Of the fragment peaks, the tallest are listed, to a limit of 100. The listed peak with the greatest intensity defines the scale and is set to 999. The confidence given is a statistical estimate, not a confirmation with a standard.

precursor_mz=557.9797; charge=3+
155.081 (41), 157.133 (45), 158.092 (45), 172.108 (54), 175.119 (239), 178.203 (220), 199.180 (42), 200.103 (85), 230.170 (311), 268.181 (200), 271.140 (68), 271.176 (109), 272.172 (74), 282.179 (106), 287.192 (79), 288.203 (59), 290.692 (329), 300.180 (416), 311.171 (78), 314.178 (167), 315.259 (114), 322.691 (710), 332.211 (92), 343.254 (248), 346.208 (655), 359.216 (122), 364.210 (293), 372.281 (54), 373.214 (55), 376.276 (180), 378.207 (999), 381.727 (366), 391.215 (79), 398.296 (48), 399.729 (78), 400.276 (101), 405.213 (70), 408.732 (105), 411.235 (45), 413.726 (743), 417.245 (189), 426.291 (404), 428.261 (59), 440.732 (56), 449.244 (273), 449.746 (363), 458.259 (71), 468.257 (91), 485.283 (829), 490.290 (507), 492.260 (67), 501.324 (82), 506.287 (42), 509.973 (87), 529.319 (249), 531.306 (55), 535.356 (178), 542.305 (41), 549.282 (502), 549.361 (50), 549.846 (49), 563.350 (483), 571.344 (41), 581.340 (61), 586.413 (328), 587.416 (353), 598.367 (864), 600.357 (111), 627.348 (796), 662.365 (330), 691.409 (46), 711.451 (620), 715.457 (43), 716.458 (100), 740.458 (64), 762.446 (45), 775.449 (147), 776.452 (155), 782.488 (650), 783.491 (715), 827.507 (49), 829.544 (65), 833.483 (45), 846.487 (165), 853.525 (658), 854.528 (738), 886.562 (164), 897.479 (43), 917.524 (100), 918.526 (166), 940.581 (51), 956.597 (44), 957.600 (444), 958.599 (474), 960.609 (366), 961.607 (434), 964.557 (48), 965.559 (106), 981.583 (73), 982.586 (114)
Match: (tmt)-LM(ox)HQAALLGGM(ox)IR
Confidence in the match: 99%
Modified residues: a TMT 6/10/11-plex tag on the N-terminus, oxidation on M2 and oxidation on M11 | Explained intensity: 49% | Bond coverage: 11 of 12 | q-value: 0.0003 | Protein match: Thioredoxin reductase 2, mitochondrial (Txnrd2, Q9JLT4) | Measured neutral mass: 1670.917 Da | Stretches of unproven order: G10-M11
Fragment assignments: 175.119 = y1 +R | 288.203 = y2 +I | 492.260 = y4 +GM(ox) | 549.282 = y5 +G | 662.365 = y6 +L | 775.449 = y7 +L | 846.487 = y8 +A | 917.524 = y9 +A | 343.254 = b1 +(tmt)-L | 490.290 = b2 +M(ox) | 627.348 = b3 +H | 314.178 = b3^2 | 378.207 = b4^2 +Q | 413.726 = b5^2 +A | 897.479 = b6 +A | 449.244 = b6^2 | 158.092 = y1-NH3 | 271.176 = y2-NH3 | 428.261 = y4-CH4SO | 485.283 = y5-CH4SO | 598.367 = y6-CH4SO | 711.451 = y7-CH4SO | 782.488 = y8-CH4SO | 853.525 = y9-CH4SO | 981.583 = y10-CH4SO | 426.291 = b2-CH4SO | 563.350 = b3-CH4SO | 691.409 = b4-CH4SO | 762.446 = b5-CH4SO | 405.213 = b5-NH3^2 | 833.483 = b6-CH4SO | 440.732 = b6-NH3^2 | 315.259 = a1 | 271.140 = internal QAA | 230.170 = cleaved tag

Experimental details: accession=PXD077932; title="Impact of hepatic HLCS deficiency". Derived from Mus musculus. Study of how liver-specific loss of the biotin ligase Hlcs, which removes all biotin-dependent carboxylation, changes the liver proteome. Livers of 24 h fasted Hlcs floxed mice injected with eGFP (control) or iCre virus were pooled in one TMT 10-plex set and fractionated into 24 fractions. Experimental condition: run type: fraction series; material: liver; genotype: Hlcs floxed; time: 24 h fasted; tmt mix: eGFP-injected control and iCre-injected Hlcs liver knockout; fraction: 8. The digestion used trypsin. Fragment spectra were generated by HCD and measured on Orbitrap Fusion Lumos.